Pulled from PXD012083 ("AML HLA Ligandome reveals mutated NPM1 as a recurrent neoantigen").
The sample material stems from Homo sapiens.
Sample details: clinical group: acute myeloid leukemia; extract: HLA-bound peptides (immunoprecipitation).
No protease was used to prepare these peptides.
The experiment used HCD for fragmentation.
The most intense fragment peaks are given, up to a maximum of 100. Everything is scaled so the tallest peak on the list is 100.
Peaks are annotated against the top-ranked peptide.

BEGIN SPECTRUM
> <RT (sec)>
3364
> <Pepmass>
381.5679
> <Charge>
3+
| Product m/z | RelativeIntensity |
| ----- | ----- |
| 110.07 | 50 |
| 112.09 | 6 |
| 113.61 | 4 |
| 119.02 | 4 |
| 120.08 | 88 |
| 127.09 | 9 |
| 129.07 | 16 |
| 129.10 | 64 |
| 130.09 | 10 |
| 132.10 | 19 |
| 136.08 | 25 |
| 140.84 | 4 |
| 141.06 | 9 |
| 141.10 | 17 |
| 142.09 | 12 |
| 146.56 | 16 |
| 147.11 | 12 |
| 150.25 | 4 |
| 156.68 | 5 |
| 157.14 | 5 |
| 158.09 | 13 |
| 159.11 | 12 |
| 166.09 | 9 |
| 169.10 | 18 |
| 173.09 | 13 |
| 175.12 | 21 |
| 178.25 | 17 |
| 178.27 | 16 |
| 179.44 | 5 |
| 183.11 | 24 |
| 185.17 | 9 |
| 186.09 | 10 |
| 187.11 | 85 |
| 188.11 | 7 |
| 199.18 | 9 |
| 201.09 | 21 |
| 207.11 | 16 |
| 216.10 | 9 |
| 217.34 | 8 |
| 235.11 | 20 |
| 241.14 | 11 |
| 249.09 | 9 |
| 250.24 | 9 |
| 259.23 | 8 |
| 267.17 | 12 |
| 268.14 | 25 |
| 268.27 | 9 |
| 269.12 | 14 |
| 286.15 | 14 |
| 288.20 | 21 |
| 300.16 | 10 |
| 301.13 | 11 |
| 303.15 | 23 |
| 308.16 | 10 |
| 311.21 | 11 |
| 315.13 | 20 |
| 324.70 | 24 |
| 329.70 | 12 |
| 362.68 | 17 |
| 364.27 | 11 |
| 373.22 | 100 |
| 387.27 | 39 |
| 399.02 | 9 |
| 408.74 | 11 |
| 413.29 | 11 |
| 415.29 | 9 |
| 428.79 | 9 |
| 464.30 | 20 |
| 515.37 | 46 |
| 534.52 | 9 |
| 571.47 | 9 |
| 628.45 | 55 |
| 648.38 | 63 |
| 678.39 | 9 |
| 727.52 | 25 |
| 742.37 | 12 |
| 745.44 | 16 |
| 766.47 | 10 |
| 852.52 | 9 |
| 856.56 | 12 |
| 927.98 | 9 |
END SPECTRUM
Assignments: y5 = 628.45; y4 = 515.37; y3 = 387.27; y6 = 727.52; y1 = 175.12; y2 = 288.20; y8++ = 464.30; y1-NH3 = 158.09; y7 = 856.56; y6++ = 364.27; b2 = 216.10; y7++ = 428.79; immonium R-NH3 = 112.09
Candidate: SQAEVLKVIR (confident, 99%)
Precursor mass error: -0.0 ppm | Bonds covered: 8 of 9 | Organism: Homo sapiens | Measured neutral mass: 1141.682 Da | Order taken from the database: S1-Q2